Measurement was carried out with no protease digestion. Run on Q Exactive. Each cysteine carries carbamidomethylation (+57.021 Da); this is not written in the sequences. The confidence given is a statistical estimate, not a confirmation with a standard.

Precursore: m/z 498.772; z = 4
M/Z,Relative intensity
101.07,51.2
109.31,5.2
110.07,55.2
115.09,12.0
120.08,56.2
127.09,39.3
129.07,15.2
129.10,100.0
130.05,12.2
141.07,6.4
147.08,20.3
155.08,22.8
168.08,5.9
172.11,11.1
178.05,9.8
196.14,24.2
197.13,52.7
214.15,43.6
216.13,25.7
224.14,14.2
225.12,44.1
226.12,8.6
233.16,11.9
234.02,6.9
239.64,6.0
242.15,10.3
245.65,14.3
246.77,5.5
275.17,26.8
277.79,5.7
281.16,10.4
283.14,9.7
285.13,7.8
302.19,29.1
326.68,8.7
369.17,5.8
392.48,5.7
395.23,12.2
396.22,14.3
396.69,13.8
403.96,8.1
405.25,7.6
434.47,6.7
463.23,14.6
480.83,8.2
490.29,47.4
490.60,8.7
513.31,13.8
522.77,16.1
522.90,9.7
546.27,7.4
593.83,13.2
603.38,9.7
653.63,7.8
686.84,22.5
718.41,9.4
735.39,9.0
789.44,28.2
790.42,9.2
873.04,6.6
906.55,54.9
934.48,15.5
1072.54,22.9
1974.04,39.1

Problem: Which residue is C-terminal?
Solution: Q (glutamine).

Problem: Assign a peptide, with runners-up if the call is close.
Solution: QLGPQGPQHFIADLSKKQ - very high, 99%

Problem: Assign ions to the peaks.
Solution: 101.07 = a1; 110.07 = immonium H; 120.08 = immonium F; 127.09 = int(GP-CO); 129.07 = y1-H2O; 130.05 = y1-NH3; 147.08 = y1; 155.08 = int(GP); 214.15 = a2; 216.13 = int(SK); 224.14 = b2-H2O; 225.12 = b2-NH3; 226.12 = int(PQ); 242.15 = b2; 245.65 = y4 2+; 275.17 = y2; 281.16 = b3-H2O; 283.14 = int(GPQ); 285.13 = int(HF); 302.19 = y5 2+; 395.23 = y7 2+; 396.22 = b4; 463.23 = b9-H2O 2+; 490.29 = y4; 593.83 = y10 2+; 603.38 = y5; 686.84 = b13-NH3 2+; 718.41 = y6; 789.44 = y7; 1072.54 = b10-H2O